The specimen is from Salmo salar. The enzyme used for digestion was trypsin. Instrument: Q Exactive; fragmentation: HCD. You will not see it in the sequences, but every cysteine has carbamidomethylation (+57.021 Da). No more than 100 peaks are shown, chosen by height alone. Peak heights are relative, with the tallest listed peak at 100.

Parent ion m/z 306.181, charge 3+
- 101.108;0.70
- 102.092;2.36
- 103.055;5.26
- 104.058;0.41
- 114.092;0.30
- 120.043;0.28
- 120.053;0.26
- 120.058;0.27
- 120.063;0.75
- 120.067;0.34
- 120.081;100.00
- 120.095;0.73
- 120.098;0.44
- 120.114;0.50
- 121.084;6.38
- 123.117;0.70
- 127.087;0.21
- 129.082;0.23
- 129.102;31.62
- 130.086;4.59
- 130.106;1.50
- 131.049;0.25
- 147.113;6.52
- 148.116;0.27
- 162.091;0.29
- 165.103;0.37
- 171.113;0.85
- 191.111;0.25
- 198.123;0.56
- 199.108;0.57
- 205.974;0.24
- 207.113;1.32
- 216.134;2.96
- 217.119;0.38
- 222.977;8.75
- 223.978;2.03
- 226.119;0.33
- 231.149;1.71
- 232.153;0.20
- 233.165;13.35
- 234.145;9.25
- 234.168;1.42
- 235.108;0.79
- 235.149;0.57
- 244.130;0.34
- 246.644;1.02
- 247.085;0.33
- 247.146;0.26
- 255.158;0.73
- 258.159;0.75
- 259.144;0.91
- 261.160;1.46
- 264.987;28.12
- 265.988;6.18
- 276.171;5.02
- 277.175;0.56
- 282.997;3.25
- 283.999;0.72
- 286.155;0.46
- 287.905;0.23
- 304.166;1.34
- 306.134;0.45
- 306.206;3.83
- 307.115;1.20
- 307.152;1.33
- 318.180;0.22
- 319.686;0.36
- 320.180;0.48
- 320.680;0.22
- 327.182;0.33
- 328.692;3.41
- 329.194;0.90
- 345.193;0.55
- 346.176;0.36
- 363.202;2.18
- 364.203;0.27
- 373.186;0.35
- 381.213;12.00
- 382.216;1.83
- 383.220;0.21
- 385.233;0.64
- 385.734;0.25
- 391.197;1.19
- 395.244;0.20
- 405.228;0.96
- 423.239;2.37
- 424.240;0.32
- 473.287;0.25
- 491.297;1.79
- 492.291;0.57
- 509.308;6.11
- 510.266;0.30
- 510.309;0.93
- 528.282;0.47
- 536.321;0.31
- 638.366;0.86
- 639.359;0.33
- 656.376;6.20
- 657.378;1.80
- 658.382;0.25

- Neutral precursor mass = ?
  Neutral mass = 3 × (m/z − 1.00728) = 915.521 Da.

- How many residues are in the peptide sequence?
  7 residues in total.

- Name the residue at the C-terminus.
  K = lysine.

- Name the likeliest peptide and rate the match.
  FIFKFSK, probability 99%

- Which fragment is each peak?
  120.081 (immonium F); 129.102 (y1-H2O); 233.165 (a2); 381.213 (y3); 234.145 (y2); 147.113 (y1); 656.376 (y5); 509.308 (y4); 276.171 (FK internal); 130.086 (y1-NH3); 328.692 (y5++); 216.134 (y2-H2O); 423.239 (FKF internal); 363.202 (y3-H2O); 382.216 (y3 isotope); 657.378 (y5 isotope); 491.297 (y4-H2O); 130.106 (y1-H2O isotope); 261.160 (b2); 234.168 (a2 isotope); 207.113 (FS-CO internal); 246.644 (y4-NH3++); 510.309 (y4 isotope); 329.194 (y5++ isotope); 638.366 (y5-H2O); 235.108 (FS internal); 255.158 (y4++); 101.108 (immonium K); 385.233 (y6++); 235.149 (y2 isotope); 277.175 (FK internal isotope); 320.180 (y5-NH3++); 217.119 (y2-NH3); 319.686 (y5-H2O++); 424.240 (FKF internal isotope); 536.321 (b4); 148.116 (y1 isotope); 364.203 (y3-H2O isotope); 247.146 (y4-NH3++ isotope); 658.382 (y5 2nd isotope); 385.734 (y6++ isotope); 191.111 (y3++); 320.680 (y5-NH3++ isotope); 383.220 (y3 2nd isotope)

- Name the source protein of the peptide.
  Albumin 1 (alb1, P21848), residues 156 to 162 (shared; other genes: 1).

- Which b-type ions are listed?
  b2 and b4.